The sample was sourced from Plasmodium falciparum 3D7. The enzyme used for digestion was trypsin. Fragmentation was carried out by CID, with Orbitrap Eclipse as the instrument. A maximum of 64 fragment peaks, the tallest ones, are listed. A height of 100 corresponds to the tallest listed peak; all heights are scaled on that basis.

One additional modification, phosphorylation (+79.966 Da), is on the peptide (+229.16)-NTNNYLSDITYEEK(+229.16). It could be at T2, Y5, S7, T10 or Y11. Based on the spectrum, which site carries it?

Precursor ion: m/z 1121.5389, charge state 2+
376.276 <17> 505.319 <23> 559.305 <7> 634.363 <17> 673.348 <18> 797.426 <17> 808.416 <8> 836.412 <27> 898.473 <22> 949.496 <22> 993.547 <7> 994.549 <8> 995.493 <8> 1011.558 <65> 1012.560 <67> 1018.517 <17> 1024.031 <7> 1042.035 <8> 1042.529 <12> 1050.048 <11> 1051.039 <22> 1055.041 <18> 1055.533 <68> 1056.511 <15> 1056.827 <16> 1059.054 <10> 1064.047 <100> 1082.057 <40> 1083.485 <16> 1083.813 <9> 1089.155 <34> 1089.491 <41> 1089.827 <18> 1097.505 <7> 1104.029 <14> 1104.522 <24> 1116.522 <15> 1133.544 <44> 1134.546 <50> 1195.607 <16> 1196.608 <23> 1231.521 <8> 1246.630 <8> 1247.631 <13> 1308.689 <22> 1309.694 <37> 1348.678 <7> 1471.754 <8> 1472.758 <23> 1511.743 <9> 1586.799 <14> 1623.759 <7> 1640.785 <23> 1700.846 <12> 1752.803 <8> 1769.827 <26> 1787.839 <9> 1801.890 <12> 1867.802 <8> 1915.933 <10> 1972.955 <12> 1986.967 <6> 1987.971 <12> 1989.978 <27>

Position of the modification: S7. Written out: (+229.16)-NTNNYLS(+79.97)DITYEEK(+229.16). It is S7, and not Y5, that fits b5 at 836.412 and b6 at 949.496. The fragment evidence, y5 at 898.473, y6 at 1011.558 and b8 at 1231.521, agrees with S7 but not with T10. The fragment evidence, y4 at 797.426, y5 at 898.473 and y6 at 1011.558, agrees with S7 but not with Y11.

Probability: 99%
Assigned peaks: y1 376.276 | y2 505.319 | b3 559.305 | y3 634.363 | b4 673.348 | y4 797.426 | a5 808.416 | b5 836.412 | y5 898.473 | b6 949.496 | y6-H2O 993.547 | y6-H2O 13C 994.549 | y6 1011.558 | y6 13C 1012.560 | b7-H3PO4 1018.517 | b8-H3PO4 1133.544 | b8-H3PO4 13C 1134.546 | y8-H3PO4 1195.607 | y8-H3PO4 13C 1196.608 | b8 1231.521 | b9-H3PO4 1246.630 | y9-H3PO4 1308.689 | y10-H3PO4 1471.754